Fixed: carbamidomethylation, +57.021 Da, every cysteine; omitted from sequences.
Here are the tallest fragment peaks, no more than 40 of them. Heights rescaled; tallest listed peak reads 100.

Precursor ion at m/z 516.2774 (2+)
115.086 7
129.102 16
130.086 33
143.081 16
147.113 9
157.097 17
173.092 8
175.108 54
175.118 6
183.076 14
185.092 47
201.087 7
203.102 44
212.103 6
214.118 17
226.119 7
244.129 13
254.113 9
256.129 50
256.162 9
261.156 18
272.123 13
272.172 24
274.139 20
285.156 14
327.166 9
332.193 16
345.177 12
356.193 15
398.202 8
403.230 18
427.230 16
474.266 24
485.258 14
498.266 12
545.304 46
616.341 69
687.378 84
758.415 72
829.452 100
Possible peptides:
#1 TTAAAAAAAANK (99%)
Matched intensity: 83%
Bonds covered: 10 of 11
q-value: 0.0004
Precursor neutral mass: 1030.540 Da
Order taken from the database: none
Peak identities:
115.086: int AA-CO
129.102: y1-H2O
130.086: y1-NH3
143.081: int AA
147.113: y1
173.092: int TA
175.108: a2
185.092: b2-H2O
203.102: b2
214.118: int AAA
244.129: y2-NH3
256.129: b3-H2O
261.156: y2
274.139: b3
285.156: int AAAA
327.166: b4-H2O
332.193: y3
345.177: b4
398.202: b5-H2O
403.230: y4
474.266: y5
545.304: y6
616.341: y7
687.378: y8
758.415: y9
829.452: y10

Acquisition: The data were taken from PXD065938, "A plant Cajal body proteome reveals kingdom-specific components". The sample was prepared from Nicotiana benthamiana. Experimental condition: material: leaf nuclear fractions and isolated Cajal bodies; extract: fluorescence-activated sorted nuclei and particles, crosslink reversed; method: label-free, Orbitrap Exploris 480, top20 HCD; pooled peak list. Proteins were digested with trypsin. Fragment m/z values are singly charged equivalents where a charge could be assigned, and as recorded otherwise.